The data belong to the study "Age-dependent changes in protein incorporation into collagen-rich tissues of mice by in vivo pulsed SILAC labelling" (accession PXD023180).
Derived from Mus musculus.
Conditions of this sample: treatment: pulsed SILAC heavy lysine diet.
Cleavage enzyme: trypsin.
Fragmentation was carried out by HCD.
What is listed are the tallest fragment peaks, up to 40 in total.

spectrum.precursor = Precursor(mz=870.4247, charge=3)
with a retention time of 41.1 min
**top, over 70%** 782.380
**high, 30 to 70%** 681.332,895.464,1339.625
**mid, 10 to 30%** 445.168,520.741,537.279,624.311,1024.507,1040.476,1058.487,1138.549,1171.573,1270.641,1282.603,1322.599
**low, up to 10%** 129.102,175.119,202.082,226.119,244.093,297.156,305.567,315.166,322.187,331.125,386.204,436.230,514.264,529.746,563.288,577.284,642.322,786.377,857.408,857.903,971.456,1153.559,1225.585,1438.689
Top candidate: DKAAQGAGSAGGSLVGGSNEITGSTNFR (very strong, 99%)
PTMs: none
Monoisotopic mass: 2608.2477 Da
Mass error: +1.7 ppm
Explained intensity: 94%
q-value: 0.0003
Source protein: Matrix extracellular phosphoglycoprotein (Mepe, Q8K4L6)
Residues: 255-282
Observed mass: 2608.252 Da
Order taken from the database: D1-A3, G6-A7, G8-S9
Annotation: 175.119 y1, 202.082 int. SN, 226.119 b2-H2O, 244.093 int. NE, 297.156 b3-H2O, 315.166 b3, 322.187 y2, 331.125 int. SNE, 386.204 b4, 436.230 y3, 514.264 b5, 520.741 b13-H2O 2+, 529.746 b13 2+, 537.279 y4, 577.284 b14-H2O 2+, 624.311 y5, 642.322 b7, 681.332 y6, 782.380 y7, 786.377 b9, 857.408 b10, 857.903 b20 2+, 895.464 y8, 971.456 b12, 1024.507 y9, 1040.476 b13-H2O, 1058.487 b13, 1138.549 y10, 1153.559 b14-H2O, 1171.573 b14, 1225.585 y11, 1270.641 b15, 1282.603 y12, 1322.599 y13-NH3, 1339.625 y13, 1438.689 y14